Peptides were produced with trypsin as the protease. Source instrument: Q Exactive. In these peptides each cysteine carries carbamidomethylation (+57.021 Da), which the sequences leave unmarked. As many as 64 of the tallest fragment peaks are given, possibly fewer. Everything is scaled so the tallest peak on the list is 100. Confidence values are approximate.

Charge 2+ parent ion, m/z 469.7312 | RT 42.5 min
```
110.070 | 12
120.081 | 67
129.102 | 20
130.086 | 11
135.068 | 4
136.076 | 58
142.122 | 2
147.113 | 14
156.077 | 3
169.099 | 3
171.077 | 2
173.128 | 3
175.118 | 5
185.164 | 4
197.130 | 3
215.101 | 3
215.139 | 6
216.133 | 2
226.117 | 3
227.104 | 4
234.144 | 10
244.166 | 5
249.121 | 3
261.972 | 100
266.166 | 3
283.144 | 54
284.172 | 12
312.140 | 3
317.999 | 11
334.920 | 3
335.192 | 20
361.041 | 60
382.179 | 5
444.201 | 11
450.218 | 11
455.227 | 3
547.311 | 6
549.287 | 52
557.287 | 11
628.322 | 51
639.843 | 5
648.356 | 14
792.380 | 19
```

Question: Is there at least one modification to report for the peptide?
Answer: No modifications to list.

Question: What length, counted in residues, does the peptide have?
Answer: The peptide is 7 residues long.

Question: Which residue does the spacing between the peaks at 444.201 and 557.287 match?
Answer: The gap amounts to 113.086; the matching residue is leucine or isoleucine (L/I) at residue mass 113.084.

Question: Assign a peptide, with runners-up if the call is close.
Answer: {"FYAICHK": "98%"}

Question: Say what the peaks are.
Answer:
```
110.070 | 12 imm. H
120.081 | 67 imm. F
129.102 | 20 y_1-H2O
130.086 | 11 y_1-NH3
135.068 | 4 unassigned
136.076 | 58 imm. Y
142.122 | 2 unassigned
147.113 | 14 y_1
156.077 | 3 unassigned
169.099 | 3 unassigned
171.077 | 2 unassigned
173.128 | 3 unassigned
175.118 | 5 unassigned
185.164 | 4 unassigned
197.130 | 3 unassigned
215.101 | 3 unassigned
215.139 | 6 unassigned
216.133 | 2 unassigned
226.117 | 3 unassigned
227.104 | 4 unassigned
234.144 | 10 unassigned
244.166 | 5 unassigned
249.121 | 3 unassigned
261.972 | 100 unassigned
266.166 | 3 unassigned
283.144 | 54 a_2
284.172 | 12 y_2
312.140 | 3 unassigned
317.999 | 11 unassigned
334.920 | 3 unassigned
335.192 | 20 unassigned
361.041 | 60 unassigned
382.179 | 5 b_3
444.201 | 11 y_3
450.218 | 11 unassigned
455.227 | 3 unassigned
547.311 | 6 unassigned
549.287 | 52 unassigned
557.287 | 11 y_4
628.322 | 51 y_5
639.843 | 5 unassigned
648.356 | 14 unassigned
792.380 | 19 unassigned
```

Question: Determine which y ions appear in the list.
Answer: y1, y2, y3, y4 and y5.

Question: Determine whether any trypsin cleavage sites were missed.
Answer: Missed cleavages: none.

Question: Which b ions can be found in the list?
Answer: b3.

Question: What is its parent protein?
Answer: MIP22547p1 (Ccy-RA, A0A0D4RRR4), residues 1213 to 1219 (shared; other genes: 1).